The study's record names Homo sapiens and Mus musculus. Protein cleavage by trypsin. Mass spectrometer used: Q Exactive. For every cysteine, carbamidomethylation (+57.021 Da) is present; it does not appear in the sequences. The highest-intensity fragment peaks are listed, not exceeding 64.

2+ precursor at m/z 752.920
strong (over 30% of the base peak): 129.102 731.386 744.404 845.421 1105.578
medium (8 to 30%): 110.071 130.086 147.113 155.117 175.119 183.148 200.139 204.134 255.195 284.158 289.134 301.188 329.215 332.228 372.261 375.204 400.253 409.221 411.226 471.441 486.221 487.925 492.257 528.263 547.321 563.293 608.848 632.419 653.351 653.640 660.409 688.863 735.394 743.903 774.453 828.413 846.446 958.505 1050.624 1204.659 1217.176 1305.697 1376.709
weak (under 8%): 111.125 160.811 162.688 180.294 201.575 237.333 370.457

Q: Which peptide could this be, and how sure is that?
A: KATVFLNPAACKGK, probability 0.99

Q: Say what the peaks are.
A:
147.113 → y1 +K
204.134 → y2 +G
332.228 → y3 +K
492.257 → y4 +C
563.293 → y5 +A
731.386 → y7 +PA
845.421 → y8 +N
958.505 → y9 +L
1105.578 → y10 +F
1204.659 → y11 +V
1305.697 → y12 +T
653.351 → y12(2+)
1376.709 → y13 +A
688.863 → y13(2+)
200.139 → b2 +KA
301.188 → b3 +T
400.253 → b4 +V
547.321 → b5 +F
660.409 → b6 +L
774.453 → b7 +N
129.102 → y1-H2O
130.086 → y1-NH3
828.413 → y8-NH3
284.158 → b3-NH3
372.261 → a4
743.903 → p-H2O(2+)
744.404 → p-NH3(2+)
289.134 → int(CK)
375.204 → int(FLN)

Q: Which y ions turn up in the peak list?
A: y1, y2, y3, y4, y5, y7, y8, y9, y10, y11, y12 and y13.

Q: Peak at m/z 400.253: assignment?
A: m/z 400.253, ion b4, the first 4 residues (KATV), charge 1+.